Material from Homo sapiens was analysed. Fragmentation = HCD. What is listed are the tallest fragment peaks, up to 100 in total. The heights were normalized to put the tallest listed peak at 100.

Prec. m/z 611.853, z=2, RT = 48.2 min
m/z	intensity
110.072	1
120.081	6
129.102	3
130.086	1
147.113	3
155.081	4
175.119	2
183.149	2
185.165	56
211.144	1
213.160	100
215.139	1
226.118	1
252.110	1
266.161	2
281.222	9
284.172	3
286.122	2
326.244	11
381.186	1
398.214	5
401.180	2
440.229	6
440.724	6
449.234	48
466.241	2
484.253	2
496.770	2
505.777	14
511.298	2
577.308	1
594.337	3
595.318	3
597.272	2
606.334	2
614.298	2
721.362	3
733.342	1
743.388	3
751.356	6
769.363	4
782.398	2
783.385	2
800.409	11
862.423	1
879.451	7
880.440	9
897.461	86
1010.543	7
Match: VIIPGMTLNHK
Confidence: 99%
Modifications: none
Matched intensity: 91%
Organism: Homo sapiens
Neutral mass: 1221.691 Da
Order taken from the database: V1-I2, M6-T7
Peak annotations:
y1 147.11
y2 284.17
y3 398.21
y4 511.30
y6 743.39
y7 800.41
y8 897.46
y8 2+ 449.23
y9 1010.54
y9 2+ 505.78
b2 213.16
b3 326.24
y1-H2O 129.10
y1-NH3 130.09
y2-H2O 266.16
y3-NH3 381.19
y5-H2O 594.34
y5-NH3 595.32
y7-H2O 782.40
y7-NH3 783.39
y8-H2O 879.45
y8-NH3 880.44
y8-H2O 2+ 440.23
y8-NH3 2+ 440.72
y9-H2O 2+ 496.77
a2 185.17
internal PG 155.08
internal IP-CO 183.15
internal IP 211.14
internal TL 215.14
internal NH 252.11
internal PGM 286.12
internal TLNH 466.24
internal PGMTLN 614.30
imm H 110.07